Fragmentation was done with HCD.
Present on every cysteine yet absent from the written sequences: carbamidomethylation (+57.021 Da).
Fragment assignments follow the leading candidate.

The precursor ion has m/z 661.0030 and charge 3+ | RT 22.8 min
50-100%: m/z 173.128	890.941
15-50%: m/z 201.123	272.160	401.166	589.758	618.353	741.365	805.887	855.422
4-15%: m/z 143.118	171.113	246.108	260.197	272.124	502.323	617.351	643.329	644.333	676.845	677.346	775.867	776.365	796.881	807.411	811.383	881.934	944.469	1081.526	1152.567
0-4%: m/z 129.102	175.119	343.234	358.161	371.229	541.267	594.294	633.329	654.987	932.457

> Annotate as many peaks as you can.
890.941: y15^2, 173.128: a2, 201.123: b2, 805.887: y13^2, 855.422: y14^2, 272.160: b3, 741.365: y12^2, 944.469: y7, 677.346: y11^2 iso1, 796.881: y13-18^2, 1081.526: y8, 143.118: internal VA-28, 807.411: y6, 676.845: y11^2, 881.934: y15-18^2, 1152.567: y9, 171.113: internal VA, 594.294: y15^3, 541.267: y8^2, 633.329: y10^2, 343.234: a4, 175.119: y1, 371.229: b4, 358.161: internal VEE

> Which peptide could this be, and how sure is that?
TVAVEESIAHHYNNQIR (0.99)